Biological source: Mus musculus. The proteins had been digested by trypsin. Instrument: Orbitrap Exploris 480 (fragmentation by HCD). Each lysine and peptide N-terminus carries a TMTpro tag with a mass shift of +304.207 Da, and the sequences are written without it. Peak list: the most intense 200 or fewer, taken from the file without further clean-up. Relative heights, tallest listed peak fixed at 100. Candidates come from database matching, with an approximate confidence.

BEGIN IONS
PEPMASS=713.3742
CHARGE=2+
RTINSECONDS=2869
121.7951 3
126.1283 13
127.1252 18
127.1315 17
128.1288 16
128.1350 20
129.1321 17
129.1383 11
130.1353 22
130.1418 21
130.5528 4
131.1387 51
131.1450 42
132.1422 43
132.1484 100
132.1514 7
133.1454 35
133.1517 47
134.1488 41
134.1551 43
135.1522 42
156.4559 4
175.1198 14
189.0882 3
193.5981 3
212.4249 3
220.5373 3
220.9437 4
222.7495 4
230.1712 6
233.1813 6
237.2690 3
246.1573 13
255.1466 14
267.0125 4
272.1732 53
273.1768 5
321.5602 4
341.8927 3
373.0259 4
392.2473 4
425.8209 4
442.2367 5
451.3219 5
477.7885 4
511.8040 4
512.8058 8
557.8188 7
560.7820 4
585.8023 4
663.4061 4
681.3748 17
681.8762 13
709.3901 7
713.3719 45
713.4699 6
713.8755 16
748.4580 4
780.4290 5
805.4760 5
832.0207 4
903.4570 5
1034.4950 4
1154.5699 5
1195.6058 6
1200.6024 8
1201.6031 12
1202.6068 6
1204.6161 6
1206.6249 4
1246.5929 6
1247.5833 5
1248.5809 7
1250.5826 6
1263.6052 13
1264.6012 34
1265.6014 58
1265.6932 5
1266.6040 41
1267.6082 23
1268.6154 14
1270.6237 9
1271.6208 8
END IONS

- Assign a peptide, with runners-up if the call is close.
  SMSVATGSEPR
Conf.: 99%

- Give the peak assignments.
  reporter ion at 126.1283, reporter ion at 127.1252, reporter ion at 127.1315, reporter ion at 128.1288, reporter ion at 128.1350, reporter ion at 129.1321, reporter ion at 129.1383, reporter ion at 130.1353, reporter ion at 130.1418, reporter ion at 131.1387, reporter ion at 131.1450, reporter ion at 132.1422, reporter ion at 132.1484, reporter ion at 132.1514, reporter ion at 133.1454, reporter ion at 133.1517, reporter ion at 134.1488, reporter ion at 134.1551, reporter ion at 135.1522, y1 at 175.1198, y2-NH3 at 255.1466, y2 at 272.1732, y2 iso1 at 273.1768, b1 at 392.2473, b4 at 709.3901, precursor^2+ at 713.3719, precursor^2+ iso1 at 713.8755, b5 at 780.4290, y9 at 903.4570, y10 at 1034.4950, b9 at 1154.5699